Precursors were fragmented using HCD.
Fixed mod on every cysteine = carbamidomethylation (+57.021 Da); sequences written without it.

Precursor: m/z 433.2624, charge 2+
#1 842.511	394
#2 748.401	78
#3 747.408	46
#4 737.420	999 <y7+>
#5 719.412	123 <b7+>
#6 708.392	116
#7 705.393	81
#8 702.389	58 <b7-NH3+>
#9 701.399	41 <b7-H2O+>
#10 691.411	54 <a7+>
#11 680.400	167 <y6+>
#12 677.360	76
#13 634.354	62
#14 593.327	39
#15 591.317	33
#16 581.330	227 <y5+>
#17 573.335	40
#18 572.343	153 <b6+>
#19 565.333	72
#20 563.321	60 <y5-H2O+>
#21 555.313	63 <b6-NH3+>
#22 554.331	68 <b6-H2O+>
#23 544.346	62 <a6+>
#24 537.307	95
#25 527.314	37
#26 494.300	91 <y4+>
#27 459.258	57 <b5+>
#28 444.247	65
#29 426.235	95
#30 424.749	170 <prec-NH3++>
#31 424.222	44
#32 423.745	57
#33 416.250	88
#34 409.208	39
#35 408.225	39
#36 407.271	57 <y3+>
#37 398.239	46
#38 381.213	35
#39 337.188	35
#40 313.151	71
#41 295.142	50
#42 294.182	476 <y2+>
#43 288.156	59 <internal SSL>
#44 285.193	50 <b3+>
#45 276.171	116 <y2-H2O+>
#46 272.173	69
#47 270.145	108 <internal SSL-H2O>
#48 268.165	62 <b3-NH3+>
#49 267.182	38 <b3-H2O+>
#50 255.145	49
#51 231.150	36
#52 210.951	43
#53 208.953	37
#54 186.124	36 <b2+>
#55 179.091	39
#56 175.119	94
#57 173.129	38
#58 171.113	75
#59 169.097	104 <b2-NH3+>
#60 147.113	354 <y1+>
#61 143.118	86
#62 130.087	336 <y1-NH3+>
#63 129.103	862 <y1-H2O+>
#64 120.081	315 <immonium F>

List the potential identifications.
1. KGVSSLFK - 99%

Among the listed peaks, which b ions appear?
b2, b3, b5, b6 and b7.